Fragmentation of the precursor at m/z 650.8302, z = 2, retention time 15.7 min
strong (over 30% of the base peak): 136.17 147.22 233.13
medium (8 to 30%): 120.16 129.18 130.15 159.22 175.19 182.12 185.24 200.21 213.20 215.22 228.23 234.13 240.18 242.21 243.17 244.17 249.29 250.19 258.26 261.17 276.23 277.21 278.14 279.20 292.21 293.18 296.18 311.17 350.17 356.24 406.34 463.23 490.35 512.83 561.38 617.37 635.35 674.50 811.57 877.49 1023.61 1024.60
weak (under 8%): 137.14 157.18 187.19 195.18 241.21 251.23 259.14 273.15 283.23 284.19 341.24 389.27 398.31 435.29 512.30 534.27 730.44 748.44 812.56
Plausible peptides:
* YNPDHLATLEK (99%)
Formula: C58H89N15O19 | Theoretical neutral mass: 1299.6459 Da | Error: -0.1 ppm | Intensity explained: 30% | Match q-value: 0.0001 | Protein: Eukaryotic translation initiation factor 3 subunit K (551960, A0A7M7LKB0) | Residues: 19-29 | Species: Apis mellifera | Neutral mass: 1299.646 Da
Interpreted peaks: y1-H2O = 129.18; y1 = 147.22; y2-H2O = 258.26; b2-NH3 = 261.17; y2 = 276.23; b2 = 278.14; y3 = 389.27; y7(2+) or b7(2+) = 406.34; y4 or b4 = 490.35; y9(2+) = 512.30; y5 = 561.38; y6 = 674.50; y7 = 811.57; y7 13C = 812.56; y9 = 1023.61; y9 13C = 1024.60

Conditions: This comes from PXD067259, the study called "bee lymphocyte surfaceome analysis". Taxon: Apis mellifera. The study maps the cell surface proteome (surfaceome) of honey bee hemocytes to catalogue proteins that mediate immune cell interactions. Hemocytes were shaved with trypsin to release surface peptides, which were analysed by shotgun proteomics alongside transcriptomics. Hemolymph hemocytes pelleted, washed with EDTA-DPBS or EDTA-ABC, cell-surface shaving with trypsin 1 h at 37°C, supernatant further digested 16 h, Omix tip cleanup; nano LC (uPAC column) on Orbitrap Exploris 240, 60 min DDA shotgun. Sample details: material: hemocytes; extract: cell-surface tryptic shaving peptides. Protease used: trypsin. Fragmentation was carried out by HCD, with Orbitrap Exploris 240 as the instrument. Fragment tolerance: 0.5 m/z.